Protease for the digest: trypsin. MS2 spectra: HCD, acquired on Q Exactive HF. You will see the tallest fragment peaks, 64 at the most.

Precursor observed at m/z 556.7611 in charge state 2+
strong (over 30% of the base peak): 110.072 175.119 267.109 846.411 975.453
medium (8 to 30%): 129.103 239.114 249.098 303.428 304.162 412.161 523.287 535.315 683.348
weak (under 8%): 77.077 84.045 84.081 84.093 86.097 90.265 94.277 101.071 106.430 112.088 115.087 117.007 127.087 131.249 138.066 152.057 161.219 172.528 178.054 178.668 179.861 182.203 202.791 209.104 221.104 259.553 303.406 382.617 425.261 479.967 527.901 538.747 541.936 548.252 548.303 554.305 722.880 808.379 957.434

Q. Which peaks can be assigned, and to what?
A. 175.119 y1, 425.261 y3, 554.305 y4, 683.348 y5, 846.411 y6, 975.453 y7, 267.109 b2, 249.098 b2-H2O, 412.161 b3-H2O, 239.114 a2, 548.252 precursor-NH3(2+), 84.045 Imm-E-H2O, 86.097 Imm-L/I, 110.072 Imm-H, 112.088 Imm-R-NH3

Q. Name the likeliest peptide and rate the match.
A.
  HEYEEHIR, 0.99